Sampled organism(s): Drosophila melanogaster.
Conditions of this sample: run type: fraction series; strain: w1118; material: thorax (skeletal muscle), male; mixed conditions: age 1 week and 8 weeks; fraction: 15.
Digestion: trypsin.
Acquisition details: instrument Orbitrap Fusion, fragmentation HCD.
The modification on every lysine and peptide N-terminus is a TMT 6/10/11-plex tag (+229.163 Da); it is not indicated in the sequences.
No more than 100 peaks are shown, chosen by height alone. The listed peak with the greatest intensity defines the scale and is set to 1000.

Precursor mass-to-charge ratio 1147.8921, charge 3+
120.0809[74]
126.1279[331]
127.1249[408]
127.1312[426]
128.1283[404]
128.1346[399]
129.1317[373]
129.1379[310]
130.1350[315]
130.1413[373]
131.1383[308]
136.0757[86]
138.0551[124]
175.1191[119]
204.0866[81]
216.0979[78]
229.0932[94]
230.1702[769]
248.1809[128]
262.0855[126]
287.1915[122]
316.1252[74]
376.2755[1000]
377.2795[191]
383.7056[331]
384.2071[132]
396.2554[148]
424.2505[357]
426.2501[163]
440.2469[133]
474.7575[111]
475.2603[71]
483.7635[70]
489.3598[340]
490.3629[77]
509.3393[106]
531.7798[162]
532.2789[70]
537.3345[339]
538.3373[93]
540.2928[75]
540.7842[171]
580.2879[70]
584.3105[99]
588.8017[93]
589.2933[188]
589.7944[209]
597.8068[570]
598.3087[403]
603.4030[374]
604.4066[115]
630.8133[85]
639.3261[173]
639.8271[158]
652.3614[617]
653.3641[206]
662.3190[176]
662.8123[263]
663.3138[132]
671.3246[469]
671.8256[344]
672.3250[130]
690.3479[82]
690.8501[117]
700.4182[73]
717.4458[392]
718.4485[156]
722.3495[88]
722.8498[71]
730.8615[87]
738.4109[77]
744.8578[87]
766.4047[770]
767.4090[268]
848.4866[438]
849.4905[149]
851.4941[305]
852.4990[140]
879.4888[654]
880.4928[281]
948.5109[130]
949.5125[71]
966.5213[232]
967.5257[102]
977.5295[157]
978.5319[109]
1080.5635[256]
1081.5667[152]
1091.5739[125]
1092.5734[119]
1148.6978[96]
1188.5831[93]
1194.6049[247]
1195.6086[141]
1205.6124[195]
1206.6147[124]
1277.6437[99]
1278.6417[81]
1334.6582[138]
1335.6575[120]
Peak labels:
376.2755,y1
766.4047,b5
230.1702,intact tag
879.4888,b6
652.3614,b4
597.8068,b9++
671.3246,b10++
848.4866,y5
127.1312,reporter
127.1249,reporter
128.1283,reporter
598.3087,b9++ isotope
128.1346,reporter
717.4458,y4
603.4030,y3
130.1413,reporter
129.1317,reporter
424.2505,b2
671.8256,b10++ isotope
489.3598,y2
537.3345,b3
126.1279,reporter
383.7056,b5++
130.1350,reporter
129.1379,reporter
131.1383,reporter
851.4941,a6
880.4928,b6 isotope
767.4090,b5 isotope
662.8123,b10-NH3++
1080.5635,b8
1194.6049,b9
966.5213,b7
589.7944,b9-NH3++ isotope
653.3641,b4 isotope
1205.6124,y8
377.2795,y1 isotope
589.2933,b9-NH3++
662.3190,b10-H2O++
540.7842,b8++
531.7798,b8-H2O++
977.5295,y6
718.4485,y4 isotope
1081.5667,b8 isotope
849.4905,y5 isotope
396.2554,a2
1195.6086,b9 isotope
852.4990,a6 isotope
1334.6582,y9
440.2469,b6++
663.3138,b10-NH3++ isotope
384.2071,b5++ isotope
948.5109,b7-H2O
672.3250,b10++ 2nd isotope
262.0855,NM[+15.9949] internal
1091.5739,y7
1206.6147,y8 isotope
287.1915,b1
1335.6575,y9 isotope
1092.5734,y7 isotope
604.4066,y3 isotope
474.7575,b7-H2O++
978.5319,y6 isotope
509.3393,a3
967.5257,b7 isotope
1277.6437,b10-CH4SO
229.0932,NN internal
538.3373,b3 isotope
588.8017,b9-H2O++
1188.5831,y8-NH3
744.8578,b11++
136.0757,imm(Y)
1278.6417,b10-CH4SO isotope
216.0979,TN internal
738.4109,a5
490.3629,y2 isotope
120.0809,imm(F)
316.1252,SNN internal
700.4182,y4-NH3
475.2603,b7-H2O++ isotope
949.5125,b7-H2O isotope
483.7635,b7++
532.2789,b8-H2O++ isotope
Top hit: GHLDNISNNM[+15.9949]FIGATNYENNEMNNIK (confidence 99%)
Theoretical neutral mass: 3440.6495 Da; Error: +1.4 ppm; Matched intensity: 92%; Cleavages seen: 20 of 25; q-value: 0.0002; From protein: Aconitate hydratase, mitochondrial (mAcon1, Q9VIE8); Species: Drosophila melanogaster; Measured neutral mass: 3440.654 Da